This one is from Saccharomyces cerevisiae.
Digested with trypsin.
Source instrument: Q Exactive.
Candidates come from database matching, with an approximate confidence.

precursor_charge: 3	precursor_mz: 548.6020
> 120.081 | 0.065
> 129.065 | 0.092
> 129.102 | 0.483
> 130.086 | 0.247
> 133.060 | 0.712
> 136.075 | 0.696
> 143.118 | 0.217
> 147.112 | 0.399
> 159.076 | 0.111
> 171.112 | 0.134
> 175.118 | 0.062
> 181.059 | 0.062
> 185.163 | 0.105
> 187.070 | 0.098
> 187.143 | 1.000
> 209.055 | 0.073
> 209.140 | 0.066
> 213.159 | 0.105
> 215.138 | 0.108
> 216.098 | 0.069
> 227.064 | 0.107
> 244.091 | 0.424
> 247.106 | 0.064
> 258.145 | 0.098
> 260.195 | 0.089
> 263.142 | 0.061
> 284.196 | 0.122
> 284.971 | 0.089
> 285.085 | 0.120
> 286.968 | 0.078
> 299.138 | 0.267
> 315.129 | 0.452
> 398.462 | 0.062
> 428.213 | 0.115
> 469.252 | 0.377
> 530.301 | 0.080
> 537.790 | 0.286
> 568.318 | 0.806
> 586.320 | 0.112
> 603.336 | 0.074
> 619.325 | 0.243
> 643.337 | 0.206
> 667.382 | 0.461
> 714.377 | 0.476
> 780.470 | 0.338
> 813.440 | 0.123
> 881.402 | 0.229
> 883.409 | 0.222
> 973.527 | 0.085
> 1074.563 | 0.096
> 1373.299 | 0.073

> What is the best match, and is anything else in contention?
DQYYTNQKEDVLK, probability 99%

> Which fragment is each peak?
129.102 y1-18, 130.086 y1-17, 136.075 Y immonium, 147.112 y1, 216.098 a2, 227.064 b2-17, 244.091 b2, 260.195 y2, 537.790 y9(2+), 603.336 y5, 619.325 y10(2+), 973.527 y8, 1074.563 y9